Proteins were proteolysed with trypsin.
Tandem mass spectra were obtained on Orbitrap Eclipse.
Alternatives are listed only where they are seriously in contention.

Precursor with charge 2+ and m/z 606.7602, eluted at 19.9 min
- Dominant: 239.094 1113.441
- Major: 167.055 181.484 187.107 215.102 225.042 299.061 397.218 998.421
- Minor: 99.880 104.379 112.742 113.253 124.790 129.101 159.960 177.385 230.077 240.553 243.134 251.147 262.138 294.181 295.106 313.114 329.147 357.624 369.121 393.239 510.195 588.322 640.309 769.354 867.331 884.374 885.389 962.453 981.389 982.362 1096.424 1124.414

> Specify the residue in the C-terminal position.
Leucine or isoleucine, L/I.

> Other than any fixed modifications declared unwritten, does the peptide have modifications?
No, none to report.

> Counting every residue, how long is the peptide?
10 residues long.

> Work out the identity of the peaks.
* 187.107 = a(2)
* 215.102 = b(2)
* 243.134 = y(2)-NH3
* 329.147 = b(3)
* 397.218 = y(3)
* 510.195 = int(ENEH)
* 640.309 = y(5)
* 769.354 = y(6)
* 867.331 = y(7)-NH3
* 884.374 = y(7)
* 981.389 = y(8)-NH3
* 998.421 = y(8)
* 1096.424 = y(9)-NH3
* 1113.441 = y(9)

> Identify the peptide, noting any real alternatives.
VDNDENEHQL, probability 0.99

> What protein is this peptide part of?
Nucleophosmin (NPM1, P06748), residues 33 to 42.